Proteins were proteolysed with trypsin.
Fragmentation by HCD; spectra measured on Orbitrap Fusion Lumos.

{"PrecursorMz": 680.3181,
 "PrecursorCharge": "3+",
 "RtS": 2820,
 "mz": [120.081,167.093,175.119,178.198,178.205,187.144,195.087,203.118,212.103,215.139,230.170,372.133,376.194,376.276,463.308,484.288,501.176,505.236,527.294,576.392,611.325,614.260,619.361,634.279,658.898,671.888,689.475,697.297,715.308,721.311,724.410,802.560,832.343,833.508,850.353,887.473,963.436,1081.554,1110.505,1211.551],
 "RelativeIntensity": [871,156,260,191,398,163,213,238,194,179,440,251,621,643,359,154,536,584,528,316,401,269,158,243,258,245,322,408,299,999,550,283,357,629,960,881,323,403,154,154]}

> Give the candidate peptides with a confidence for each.
1. LTPNC[Carbamidomethyl]EITFIESEEGSGR	99%

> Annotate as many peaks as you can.
175.119 (y1); 376.194 (y4); 505.236 (y5); 634.279 (y6); 721.311 (y7); 850.353 (y8); 963.436 (y9); 1110.505 (y10); 1211.551 (y11); 215.139 (b2); 715.308 (b6); 832.343 (y8-H2O); 697.297 (b6-H2O); 187.144 (a2); 212.103 (internal PN); 372.133 (internal PNC[Carbamidomethyl]); 501.176 (internal PNC[Carbamidomethyl]E); 614.260 (internal PNC[Carbamidomethyl]EI); 120.081 (Imm-F)